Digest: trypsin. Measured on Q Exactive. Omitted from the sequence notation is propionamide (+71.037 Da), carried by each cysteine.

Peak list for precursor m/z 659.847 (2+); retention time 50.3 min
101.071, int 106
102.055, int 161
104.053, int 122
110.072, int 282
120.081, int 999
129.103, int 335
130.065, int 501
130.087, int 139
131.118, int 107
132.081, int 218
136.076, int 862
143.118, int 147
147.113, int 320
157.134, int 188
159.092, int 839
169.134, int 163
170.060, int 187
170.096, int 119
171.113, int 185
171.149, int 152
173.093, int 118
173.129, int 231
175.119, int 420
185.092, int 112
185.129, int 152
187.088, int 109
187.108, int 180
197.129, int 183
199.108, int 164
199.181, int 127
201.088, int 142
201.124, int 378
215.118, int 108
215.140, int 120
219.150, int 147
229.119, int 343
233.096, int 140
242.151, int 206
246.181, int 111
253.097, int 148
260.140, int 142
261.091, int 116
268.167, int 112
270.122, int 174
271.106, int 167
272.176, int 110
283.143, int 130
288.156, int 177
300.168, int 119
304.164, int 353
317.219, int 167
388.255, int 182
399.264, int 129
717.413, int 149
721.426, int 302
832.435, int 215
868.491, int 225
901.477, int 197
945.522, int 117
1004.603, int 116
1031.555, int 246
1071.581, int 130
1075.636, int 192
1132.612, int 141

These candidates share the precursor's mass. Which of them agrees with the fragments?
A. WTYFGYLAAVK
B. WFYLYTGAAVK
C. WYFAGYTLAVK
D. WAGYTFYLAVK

A, WTYFGYLAAVK.

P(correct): 99%
Fragment ions:
ion	m/z
immonium F	120.081
y1-H2O	129.103
y1-NH3	130.087
immonium Y	136.076
y1	147.113
immonium W	159.092
internal AAV	242.151
y2	246.181
a2	260.140
b2-H2O	270.122
y3	317.219
y4	388.255
y7	721.426
y8	868.491
y9	1031.555
y10	1132.612